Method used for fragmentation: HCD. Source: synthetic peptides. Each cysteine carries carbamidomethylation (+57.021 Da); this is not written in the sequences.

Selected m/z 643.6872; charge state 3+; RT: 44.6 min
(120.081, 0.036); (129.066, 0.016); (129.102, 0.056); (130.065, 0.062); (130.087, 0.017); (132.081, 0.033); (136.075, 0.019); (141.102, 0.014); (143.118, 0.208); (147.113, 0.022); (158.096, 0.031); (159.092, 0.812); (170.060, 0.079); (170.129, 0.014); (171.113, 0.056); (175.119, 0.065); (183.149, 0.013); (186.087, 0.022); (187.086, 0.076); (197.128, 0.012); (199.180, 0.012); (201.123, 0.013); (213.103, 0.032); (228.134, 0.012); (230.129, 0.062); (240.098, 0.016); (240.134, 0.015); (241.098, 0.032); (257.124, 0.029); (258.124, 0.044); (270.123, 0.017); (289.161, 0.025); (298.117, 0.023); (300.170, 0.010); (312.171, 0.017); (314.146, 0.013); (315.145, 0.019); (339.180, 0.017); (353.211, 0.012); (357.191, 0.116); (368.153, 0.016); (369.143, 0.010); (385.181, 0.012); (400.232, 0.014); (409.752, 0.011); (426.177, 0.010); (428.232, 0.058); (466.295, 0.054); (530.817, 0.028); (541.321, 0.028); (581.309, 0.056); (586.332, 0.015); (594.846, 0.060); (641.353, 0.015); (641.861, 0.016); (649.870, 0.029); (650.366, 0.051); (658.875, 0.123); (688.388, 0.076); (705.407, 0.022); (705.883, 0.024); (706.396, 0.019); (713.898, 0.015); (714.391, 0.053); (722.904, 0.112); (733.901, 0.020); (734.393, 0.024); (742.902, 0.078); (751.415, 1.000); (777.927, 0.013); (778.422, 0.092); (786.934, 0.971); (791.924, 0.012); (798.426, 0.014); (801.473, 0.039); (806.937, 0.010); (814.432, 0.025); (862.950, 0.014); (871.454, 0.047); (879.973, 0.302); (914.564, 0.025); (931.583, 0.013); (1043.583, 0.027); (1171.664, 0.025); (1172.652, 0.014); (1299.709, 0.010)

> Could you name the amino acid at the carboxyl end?
It is arginine (R).

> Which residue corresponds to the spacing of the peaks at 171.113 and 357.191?
Here the gap is 186.078, a match for tryptophan (W) with its residue mass of 186.079.

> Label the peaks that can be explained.
175.119 y1 | 289.161 y2 | 353.211 y5++ | 409.752 y6++ | 931.583 y7 | 466.295 y7++ | 530.817 y8++ | 594.846 y9++ | 658.875 y10++ | 722.904 y11++ | 751.415 y12++ | 786.934 y13++ | 879.973 y14++ | 171.113 b2 | 357.191 b3 | 428.232 b4 | 541.321 y4-NH3 | 688.388 y5-NH3 | 801.473 y6-NH3 | 914.564 y7-NH3 | 1171.664 y9-NH3 | 586.332 y9-NH3++ | 1299.709 y10-NH3 | 649.870 y10-H2O++ | 650.366 y10-NH3++ | 713.898 y11-H2O++ | 714.391 y11-NH3++ | 742.902 y12-NH3++ | 777.927 y13-H2O++ | 778.422 y13-NH3++ | 871.454 y14-NH3++ | 339.180 b3-H2O | 143.118 a2 | 400.232 a4 | 129.066 internal AG | 186.087 internal GQ | 230.129 internal WA-CO | 257.124 internal QQ | 258.124 internal WA | 300.170 internal LW | 314.146 internal GQQ | 315.145 internal WAG | 385.181 internal QQQ | 120.081 F immonium | 159.092 W immonium

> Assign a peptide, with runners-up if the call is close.
GLWAGQQQELIFLRNR 99%

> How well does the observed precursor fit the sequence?
Referenced to the computed m/z of 643.6866, the error is +0.9 ppm.

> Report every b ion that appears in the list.
b2, b3 and b4.

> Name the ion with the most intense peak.
Ion y12++ is the peak at m/z 751.415: the last 12 residues (GQQQELIFLRNR), charge 2+.

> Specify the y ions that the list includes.
y1, y2, y5, y6, y7, y8, y9, y10, y11, y12, y13 and y14.